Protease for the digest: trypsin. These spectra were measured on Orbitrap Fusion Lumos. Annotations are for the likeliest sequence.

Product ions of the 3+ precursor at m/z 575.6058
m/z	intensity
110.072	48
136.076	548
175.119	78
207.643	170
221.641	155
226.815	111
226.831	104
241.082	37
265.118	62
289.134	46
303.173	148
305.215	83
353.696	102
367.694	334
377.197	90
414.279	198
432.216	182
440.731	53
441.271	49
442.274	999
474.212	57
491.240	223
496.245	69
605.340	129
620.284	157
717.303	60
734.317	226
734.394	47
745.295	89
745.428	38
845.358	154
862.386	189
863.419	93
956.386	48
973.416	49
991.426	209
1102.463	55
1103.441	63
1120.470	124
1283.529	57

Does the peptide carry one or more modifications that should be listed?
Yes, specifically a TMTpro tag on the N-terminus.

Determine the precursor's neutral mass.
1723.796 Da, calculated as (m/z − 1.00728) × 3.

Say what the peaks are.
* 175.119 = y1 +R
* 377.197 = y3 +AM
* 491.240 = y4 +N
* 620.284 = y5 +E
* 862.386 = y7 +QN
* 991.426 = y8 +E
* 1120.470 = y9 +E
* 1283.529 = y10 +Y
* 442.274 = b1 +[TMTpro]-H
* 221.641 = b1(2+)
* 605.340 = b2 +Y
* 303.173 = b2(2+)
* 367.694 = b3(2+) +E
* 863.419 = b4 +E
* 432.216 = b4(2+)
* 496.245 = b5(2+) +Q
* 289.134 = y2-NH3
* 474.212 = y4-NH3
* 717.303 = y6-NH3
* 845.358 = y7-NH3
* 973.416 = y8-H2O
* 1102.463 = y9-H2O
* 1103.441 = y9-NH3
* 414.279 = a1
* 110.072 = imm H
* 136.076 = imm Y
* 305.215 = tag ion

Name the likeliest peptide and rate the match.
[TMTpro]-HYEEQNENAMR (0.99)

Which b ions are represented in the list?
b1, b2, b3, b4 and b5.